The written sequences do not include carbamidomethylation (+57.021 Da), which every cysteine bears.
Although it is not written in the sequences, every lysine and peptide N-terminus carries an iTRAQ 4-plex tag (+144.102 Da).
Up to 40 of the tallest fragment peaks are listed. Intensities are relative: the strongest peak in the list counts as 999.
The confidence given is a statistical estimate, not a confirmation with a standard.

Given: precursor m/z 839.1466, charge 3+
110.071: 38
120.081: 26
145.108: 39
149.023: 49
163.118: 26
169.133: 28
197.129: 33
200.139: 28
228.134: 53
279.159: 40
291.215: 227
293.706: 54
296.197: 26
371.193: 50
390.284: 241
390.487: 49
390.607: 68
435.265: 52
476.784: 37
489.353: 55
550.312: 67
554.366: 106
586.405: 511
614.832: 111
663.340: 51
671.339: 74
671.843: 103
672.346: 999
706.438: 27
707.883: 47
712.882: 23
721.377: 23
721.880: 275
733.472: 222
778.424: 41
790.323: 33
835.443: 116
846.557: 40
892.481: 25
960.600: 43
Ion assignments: 110.071 -> H immonium, 120.081 -> F immonium, 169.133 -> int. PV-28, 197.129 -> int. PV, 200.139 -> int. LN-28, 228.134 -> int. LN, 291.215 -> y1, 293.706 -> y4(2+), 296.197 -> int. PVV, 390.284 -> y2, 435.265 -> b5(2+), 476.784 -> b6-18(2+), 489.353 -> y3, 550.312 -> b7(2+), 554.366 -> b2, 586.405 -> y4, 614.832 -> b8(2+), 663.340 -> b9-18(2+), 672.346 -> b9(2+), 712.882 -> b10-18(2+), 721.880 -> b10(2+), 733.472 -> y5, 778.424 -> b11(2+), 835.443 -> b12(2+), 846.557 -> y6, 960.600 -> y7
Best candidate: HKPAFTEEDVLNIFPVVK
Confidence: confident, 99%
Monoisotopic mass: 2514.4212 Da | Precursor error: -1.3 ppm | Intensity explained: 84% | Bonds covered: 13 of 17 | Protein: Clustered mitochondria protein homolog (CLUH, O75153) | Position in protein: 952-969 | Stretches of unproven order: H1-K2, P3-F5, T6-E7

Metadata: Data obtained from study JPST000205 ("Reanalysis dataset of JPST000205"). Species sampled: Homo sapiens. Recorded for this sample: strain: HCT116; material: cells; health: colorectal cancer; itraq mix: metastatic clone (116, 117) vs non-metastatic parent clone (114, 115). The peptides come from proteins digested with trypsin. The experiment used LTQ Orbitrap Velos as its mass spectrometer.